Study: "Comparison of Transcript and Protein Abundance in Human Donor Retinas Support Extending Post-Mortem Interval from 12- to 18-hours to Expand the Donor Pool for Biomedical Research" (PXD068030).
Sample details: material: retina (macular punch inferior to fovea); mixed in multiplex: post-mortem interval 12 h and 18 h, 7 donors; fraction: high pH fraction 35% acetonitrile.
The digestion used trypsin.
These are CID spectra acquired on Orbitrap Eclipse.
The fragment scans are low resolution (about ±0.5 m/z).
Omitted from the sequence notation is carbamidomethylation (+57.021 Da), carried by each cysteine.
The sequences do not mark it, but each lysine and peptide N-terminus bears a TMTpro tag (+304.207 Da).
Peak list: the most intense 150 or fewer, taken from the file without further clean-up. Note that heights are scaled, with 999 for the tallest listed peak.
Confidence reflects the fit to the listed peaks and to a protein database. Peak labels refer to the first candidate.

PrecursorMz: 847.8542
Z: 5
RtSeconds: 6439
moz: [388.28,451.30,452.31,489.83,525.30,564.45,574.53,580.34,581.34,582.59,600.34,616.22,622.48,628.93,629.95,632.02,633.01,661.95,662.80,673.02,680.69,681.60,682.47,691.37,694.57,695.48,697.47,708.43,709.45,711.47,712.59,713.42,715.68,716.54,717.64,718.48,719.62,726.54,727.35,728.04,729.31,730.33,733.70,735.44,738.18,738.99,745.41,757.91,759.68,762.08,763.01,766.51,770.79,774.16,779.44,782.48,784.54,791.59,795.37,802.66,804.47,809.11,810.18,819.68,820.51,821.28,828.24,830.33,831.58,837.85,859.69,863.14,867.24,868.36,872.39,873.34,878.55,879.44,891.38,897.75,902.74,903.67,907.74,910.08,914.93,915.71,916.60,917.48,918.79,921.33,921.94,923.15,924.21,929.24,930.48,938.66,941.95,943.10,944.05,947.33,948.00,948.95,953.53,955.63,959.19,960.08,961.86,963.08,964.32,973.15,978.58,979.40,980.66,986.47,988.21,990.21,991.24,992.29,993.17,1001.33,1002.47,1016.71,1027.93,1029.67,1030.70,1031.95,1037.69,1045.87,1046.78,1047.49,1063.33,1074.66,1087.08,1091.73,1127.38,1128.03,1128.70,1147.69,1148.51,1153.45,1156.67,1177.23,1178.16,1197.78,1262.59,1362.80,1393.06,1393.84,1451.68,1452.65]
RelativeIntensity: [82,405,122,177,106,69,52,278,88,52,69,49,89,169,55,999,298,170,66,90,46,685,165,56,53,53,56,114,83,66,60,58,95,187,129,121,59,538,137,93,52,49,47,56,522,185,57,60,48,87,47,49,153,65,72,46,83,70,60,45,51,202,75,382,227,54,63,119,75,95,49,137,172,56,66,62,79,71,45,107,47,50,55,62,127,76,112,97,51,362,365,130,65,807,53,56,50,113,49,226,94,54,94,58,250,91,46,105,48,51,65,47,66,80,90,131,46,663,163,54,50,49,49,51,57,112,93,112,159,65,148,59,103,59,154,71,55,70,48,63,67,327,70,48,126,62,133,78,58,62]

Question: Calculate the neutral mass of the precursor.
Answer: A neutral mass of 4234.235 Da follows from (m/z − 1.00728) × 5.

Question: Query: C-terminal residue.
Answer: Lysine, written K.

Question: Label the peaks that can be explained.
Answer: y1 +K 451.30, y2 +E 580.34, y3 +Q 708.43, y4 +A 779.44, y6 +EE 1037.69, y10 1451.68, y10^2+ 726.54, y18^3+ 921.33, b3 +AFV 622.48, b6 +EQV 978.58, b9 +ANV 1262.59, b9^2+ 632.02, b10^2+ +V 681.60, b11^2+ +L 738.18, b12^2+ +Y 819.68, b16^2+ 1045.87, b17^2+ +Y 1127.38, b19^2+ +VK 1393.06, y12^2+ or y20^3+ 992.29, y1 isotope 452.31, y2 isotope 581.34, b6 isotope 979.40, y10 isotope 1452.65

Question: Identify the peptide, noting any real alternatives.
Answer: AFVEQVANVVLYSSDYYVKPVAM[Oxidation]EEAQEK
How sure: firm, 99%
Other contenders: none